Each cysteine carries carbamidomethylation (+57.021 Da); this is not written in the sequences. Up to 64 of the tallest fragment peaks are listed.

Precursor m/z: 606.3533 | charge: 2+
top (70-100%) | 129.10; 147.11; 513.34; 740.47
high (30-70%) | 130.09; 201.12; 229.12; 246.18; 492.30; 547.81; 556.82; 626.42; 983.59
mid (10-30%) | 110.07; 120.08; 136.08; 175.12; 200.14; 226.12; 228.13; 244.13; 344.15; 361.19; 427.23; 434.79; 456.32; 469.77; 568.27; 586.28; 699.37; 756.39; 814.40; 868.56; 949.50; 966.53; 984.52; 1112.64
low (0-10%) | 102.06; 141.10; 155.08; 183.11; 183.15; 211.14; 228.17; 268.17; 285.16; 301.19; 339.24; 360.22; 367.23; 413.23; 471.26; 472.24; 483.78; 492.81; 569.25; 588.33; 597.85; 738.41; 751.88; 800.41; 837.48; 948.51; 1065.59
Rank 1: VEDKNIGPLVK, 99%
PTMs: none
Formula: C54H94N14O17
Calculated mass: 1210.6921 Da
Precursor error: -0.1 ppm
Share of listed intensity explained: 82%
Backbone bonds with an ion: 10 of 10
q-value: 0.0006
From protein: NADH-ubiquinone oxidoreductase 75 kDa subunit, mitochondrial (Ndufs1, Q91VD9)
Protein's organism: Mus musculus
Measured neutral mass: 1210.692 Da
Specificity: one end was not made by the enzyme
Order taken from the database: none
Annotation:
imm. E	102.06
y(1)-H2O	129.10
y(1)-NH3	130.09
y(1)	147.11
internal GP	155.08
internal PL-CO	183.15
internal NI-CO	200.14
a(2)	201.12
internal PL	211.14
internal NI	228.13
y(2)-H2O	228.17
b(2)	229.12
internal DK	244.13
y(2)	246.18
internal IGP	268.17
internal NIG	285.16
b(3)	344.15
internal GPLV	367.23
b(8)^2+	427.23
y(8)^2+	434.79
y(4)	456.32
internal DKNI	471.26
b(4)	472.24
y(9)^2+	492.30
y(5)	513.34
y(10)-H2O^2+	547.81
y(10)^2+	556.82
b(5)-H2O	568.27
b(5)-NH3	569.25
b(5)	586.28
y(6)	626.42
b(6)	699.37
y(7)	740.47
b(7)	756.39
y(8)	868.56
b(9)-H2O	948.51
b(9)-NH3	949.50
b(9)	966.53
y(9)	983.59
b(10)	1065.59
y(10)	1112.64

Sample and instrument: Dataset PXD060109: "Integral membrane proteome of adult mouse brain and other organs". Sample from Mus musculus. Recorded for this sample: genotype: wild type; material: skeletal muscle; extract: integral membrane fraction (carbonate-extracted); time: adult. Proteolysis: trypsin.